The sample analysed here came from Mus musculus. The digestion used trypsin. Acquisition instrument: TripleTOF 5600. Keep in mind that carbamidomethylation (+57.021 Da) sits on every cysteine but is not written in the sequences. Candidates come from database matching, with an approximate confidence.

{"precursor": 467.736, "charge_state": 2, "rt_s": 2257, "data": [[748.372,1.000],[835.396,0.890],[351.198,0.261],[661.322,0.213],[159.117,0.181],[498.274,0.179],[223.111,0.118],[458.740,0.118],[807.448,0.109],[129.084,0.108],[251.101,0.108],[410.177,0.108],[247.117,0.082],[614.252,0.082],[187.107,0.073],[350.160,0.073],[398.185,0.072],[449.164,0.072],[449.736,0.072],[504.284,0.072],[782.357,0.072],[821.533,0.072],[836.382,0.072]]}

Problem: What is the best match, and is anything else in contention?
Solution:
1) VSSYFFGK: 99%

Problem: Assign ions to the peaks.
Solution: 351.20 is y(3) +FGK | 498.27 is y(4) +F | 661.32 is y(5) +Y | 748.37 is y(6) +S | 835.40 is y(7) +S | 187.11 is b(2) +VS | 458.74 is parent-H2O++ | 251.10 is int. SY

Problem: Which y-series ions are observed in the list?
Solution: y3, y4, y5, y6 and y7.

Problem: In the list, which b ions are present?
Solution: b2.

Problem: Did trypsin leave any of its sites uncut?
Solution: Missed cleavages: none.